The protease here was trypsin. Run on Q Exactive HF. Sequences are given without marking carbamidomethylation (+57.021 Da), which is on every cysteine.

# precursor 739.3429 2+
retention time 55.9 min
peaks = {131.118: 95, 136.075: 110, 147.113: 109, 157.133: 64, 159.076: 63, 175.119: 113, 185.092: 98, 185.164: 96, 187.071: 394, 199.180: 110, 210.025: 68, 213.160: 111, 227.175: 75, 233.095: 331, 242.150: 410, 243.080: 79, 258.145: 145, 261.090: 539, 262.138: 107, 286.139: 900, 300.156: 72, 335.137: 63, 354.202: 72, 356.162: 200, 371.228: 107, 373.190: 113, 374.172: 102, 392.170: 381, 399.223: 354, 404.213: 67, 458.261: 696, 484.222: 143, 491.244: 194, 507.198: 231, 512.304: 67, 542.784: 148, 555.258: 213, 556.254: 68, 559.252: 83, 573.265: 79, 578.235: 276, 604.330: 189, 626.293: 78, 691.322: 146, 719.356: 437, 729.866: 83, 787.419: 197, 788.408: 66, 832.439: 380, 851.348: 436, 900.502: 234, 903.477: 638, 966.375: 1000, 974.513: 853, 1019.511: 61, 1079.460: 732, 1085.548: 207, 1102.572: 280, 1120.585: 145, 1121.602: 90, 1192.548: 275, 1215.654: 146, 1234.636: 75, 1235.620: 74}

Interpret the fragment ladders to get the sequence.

In neutral form, the 2+ precursor at m/z 739.3429 has a mass of 1476.671 Da.

The y series is read from the C-terminus and starts from water plus a proton (19.018):
y1 175.119: +156.101 = R
y3 392.170: +217.051 = a gap that fits C(+57.02) + G (order open)
y4 507.198: +115.028 = D
y5 578.235: +71.037 = A
y6 691.322: +113.087 = L/I
y7 851.348: +160.026 = C(+57.02)
y8 966.375: +115.027 = D
y9 1079.460: +113.085 = L/I
y10 1192.548: +113.088 = L/I
Delta mass, final y ion to intact peptide (MH+): 285.13 = a gap that fits E + R, or V + W (order open)

b series | from N-terminus | start H+ (1.007):
b? 187.071: +186.064 = a gap that fits W, or A + D, or E + G (order open)
b? 286.139: +99.068 = V
b? 399.223: +113.084 = L/I
b? 512.304: +113.081 = L/I

The steps fix {186.064}VLLDCLAD{217.051}R, where a mass stands for residues that they leave open. Read L as L or I.

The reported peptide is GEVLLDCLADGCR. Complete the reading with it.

186.064: GE, 186.064 by calculation
217.051: GC(cam), 217.052 by calculation
Its calculated mass is 1476.670 Da, and the precursor gives 1476.671.

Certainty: 0.99
Fragment ions:
m/z 175.119: y1 +R
m/z 392.170: y3 +GC
m/z 507.198: y4 +D
m/z 578.235: y5 +A
m/z 691.322: y6 +L
m/z 851.348: y7 +C
m/z 966.375: y8 +D
m/z 1079.460: y9 +L
m/z 1192.548: y10 +L
m/z 187.071: b2 +GE
m/z 286.139: b3 +V
m/z 399.223: b4 +L
m/z 512.304: b5 +L
m/z 159.076: a2
m/z 258.145: a3
m/z 371.228: a4
m/z 300.156: internal LAD